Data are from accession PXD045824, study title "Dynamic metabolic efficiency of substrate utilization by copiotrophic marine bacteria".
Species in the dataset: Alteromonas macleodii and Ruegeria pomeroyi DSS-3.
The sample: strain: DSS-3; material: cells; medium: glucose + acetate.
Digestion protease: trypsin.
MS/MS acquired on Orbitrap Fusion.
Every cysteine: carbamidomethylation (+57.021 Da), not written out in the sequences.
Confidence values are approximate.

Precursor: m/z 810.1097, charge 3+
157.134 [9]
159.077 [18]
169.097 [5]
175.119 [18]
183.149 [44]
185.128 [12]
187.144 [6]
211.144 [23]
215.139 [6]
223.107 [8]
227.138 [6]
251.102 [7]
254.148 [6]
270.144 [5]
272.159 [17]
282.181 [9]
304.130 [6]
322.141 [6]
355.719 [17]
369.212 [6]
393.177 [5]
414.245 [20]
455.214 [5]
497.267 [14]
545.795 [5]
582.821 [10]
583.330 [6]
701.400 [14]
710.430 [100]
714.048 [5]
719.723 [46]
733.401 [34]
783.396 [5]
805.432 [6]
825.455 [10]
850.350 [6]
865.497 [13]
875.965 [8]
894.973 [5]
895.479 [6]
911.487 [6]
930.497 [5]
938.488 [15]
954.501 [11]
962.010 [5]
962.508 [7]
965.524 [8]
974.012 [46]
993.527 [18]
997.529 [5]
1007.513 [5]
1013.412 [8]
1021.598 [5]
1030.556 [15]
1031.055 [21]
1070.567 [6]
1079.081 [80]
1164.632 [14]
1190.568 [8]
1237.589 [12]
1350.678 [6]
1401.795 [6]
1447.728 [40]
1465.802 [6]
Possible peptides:
1. ASIPIASGRPWQPIEDPAKPAAR, leaning
2. SAIPIASGRPWQPIEDPAKPAAR, doubtful
Precursor neutral mass: 2427.307 Da
Ion assignments, assuming the first:
internal IA-CO	157.134
b2	159.077
internal PA	169.097
y1	175.119
internal IP-CO	183.149
internal IA	185.128
internal IP	211.144
b3-H2O	254.148
b3	272.159
internal PIA	282.181
y7++	355.719
b4	369.212
y4	414.245
internal PIED	455.214
y11++	582.821
y7	710.430
y20+++	719.723
y8	825.455
y16++	894.973
y16++ M+1	895.479
y17++	938.488
y9	954.501
y18++	974.012
y19++	1030.556
y19++ M+1	1031.055
y20-NH3++	1070.567
y20++	1079.081
y11	1164.632